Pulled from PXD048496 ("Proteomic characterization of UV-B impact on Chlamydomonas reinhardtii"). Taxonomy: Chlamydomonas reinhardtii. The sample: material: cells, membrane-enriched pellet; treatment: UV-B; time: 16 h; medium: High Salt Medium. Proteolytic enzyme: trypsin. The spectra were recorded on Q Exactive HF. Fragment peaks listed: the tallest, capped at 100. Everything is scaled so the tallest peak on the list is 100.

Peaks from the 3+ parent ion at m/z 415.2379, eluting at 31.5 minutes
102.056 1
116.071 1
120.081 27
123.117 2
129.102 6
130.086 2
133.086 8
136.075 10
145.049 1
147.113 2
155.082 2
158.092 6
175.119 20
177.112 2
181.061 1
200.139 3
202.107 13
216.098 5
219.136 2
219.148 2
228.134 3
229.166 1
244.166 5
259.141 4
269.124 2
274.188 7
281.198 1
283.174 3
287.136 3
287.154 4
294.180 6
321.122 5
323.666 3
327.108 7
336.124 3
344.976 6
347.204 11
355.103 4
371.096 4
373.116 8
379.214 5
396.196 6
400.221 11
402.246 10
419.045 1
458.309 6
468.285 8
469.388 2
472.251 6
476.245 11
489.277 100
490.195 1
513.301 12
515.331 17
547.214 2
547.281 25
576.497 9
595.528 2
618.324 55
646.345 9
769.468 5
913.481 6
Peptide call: LATNILAAEATR
Conf.: 99%
Competing matches: none close
Mods: none | Error: -1.1 ppm | Matched intensity: 31% | Bonds covered: 7 of 11 | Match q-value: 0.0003 | From protein: Uncharacterized protein (CHLRE_06g298350v5, A8IP37) | Protein's organism: Chlamydomonas reinhardtii | Residues the ladder does not order: L1-N4, A10-T11
Annotation: 102.06 Imm-E; 158.09 y1-NH3; 175.12 y1; 259.14 y2-NH3; 269.12 internal ATN-H2O; 287.14 internal ATN; 347.20 y3; 400.22 b4; 476.25 y4; 513.30 b5; 547.28 y5; 618.32 y6